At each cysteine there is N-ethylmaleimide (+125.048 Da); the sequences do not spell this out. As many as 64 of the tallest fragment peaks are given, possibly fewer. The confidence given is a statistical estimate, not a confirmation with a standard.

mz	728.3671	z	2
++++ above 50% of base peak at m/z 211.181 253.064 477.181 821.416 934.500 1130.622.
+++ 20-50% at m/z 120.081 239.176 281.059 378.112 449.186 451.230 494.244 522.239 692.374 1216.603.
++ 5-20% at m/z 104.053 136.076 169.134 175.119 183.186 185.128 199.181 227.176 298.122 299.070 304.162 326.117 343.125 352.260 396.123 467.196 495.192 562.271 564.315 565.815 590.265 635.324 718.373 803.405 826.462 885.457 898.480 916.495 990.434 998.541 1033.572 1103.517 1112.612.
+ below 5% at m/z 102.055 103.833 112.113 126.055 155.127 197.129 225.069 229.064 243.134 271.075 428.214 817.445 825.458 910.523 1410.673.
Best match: CPPVIEQIFER (90%)
Elemental formula: C66H102N16O19S
Monoisotopic mass: 1454.7228 Da
Error: -2.2 ppm
Source protein: AT28824p (Pgm2a, Q86NU8)
Species: Drosophila melanogaster
Observed mass: 1454.720 Da
Annotated peaks: 102.055 (Imm-E); 120.081 (Imm-F); 175.119 (y1); 298.122 (a2); 304.162 (y2); 326.117 (b2); 451.230 (y3); 494.244 (a4); 522.239 (b4); 564.315 (y4); 565.815 (y9^2+); 635.324 (b5); 692.374 (y5); 803.405 (y6-18); 821.416 (y6); 916.495 (y7-18); 934.500 (y7); 1033.572 (y8); 1112.612 (y9-18); 1130.622 (y9)

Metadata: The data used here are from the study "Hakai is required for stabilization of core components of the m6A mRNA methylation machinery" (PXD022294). The sample was prepared from Drosophila melanogaster. Recorded for this sample: strain: S2R+; material: cells; silac mix: Hakai knockdown (heavy) vs lacZ control knockdown (light), forward. Proteins were cut into peptides with trypsin. Spectra were acquired by HCD fragmentation; the instrument was Q Exactive Plus.